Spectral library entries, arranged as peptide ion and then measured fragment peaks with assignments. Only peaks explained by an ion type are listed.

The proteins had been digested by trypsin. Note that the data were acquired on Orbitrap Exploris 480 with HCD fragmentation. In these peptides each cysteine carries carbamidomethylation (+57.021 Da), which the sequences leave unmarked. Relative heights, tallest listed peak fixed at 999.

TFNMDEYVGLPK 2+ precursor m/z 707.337
120.08	999	imm. F
129.10	494	y1-H2O
130.09	96	y1-NH3
136.07	444	imm. Y
147.11	217	y1
221.13	975	a2
226.15	91	y2-H2O
244.16	619	y2
249.12	293	b2
363.16	112	b3
414.27	125	y4
920.47	226	y8
1051.50	111	y9
1165.55	207	y10
ID confidence: 99%

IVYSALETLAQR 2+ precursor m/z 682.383
136.07	999	imm. Y
157.13	493	internal-AL-CO
158.09	69	y1-NH3
175.12	321	y1
185.13	295	internal-AL
185.16	928	a2
187.14	66	internal-TL-CO
197.13	126	internal-TL-H2O
213.09	97	internal-ET-H2O
213.16	581	b2
215.14	177	internal-TL
223.11	77	internal-YS-CO
231.10	79	internal-ET
233.09	100	internal-YS-H2O
243.13	144	internal-LE
251.10	85	internal-YS
374.21	123	y3
588.34	254	y5
717.38	322	y6
830.47	374	y7
901.50	317	y8
988.53	475	y9
1151.59	826	y10
1250.66	77	y11
ID confidence: 99%

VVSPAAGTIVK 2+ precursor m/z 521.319
129.10	999	y1-H2O
130.09	325	y1-NH3
147.11	477	y1
171.15	319	a2
199.14	169	b2
378.73	174	y8++
588.37	77	y6
659.41	111	y7
756.46	124	y8
843.49	183	y9
ID confidence: 99%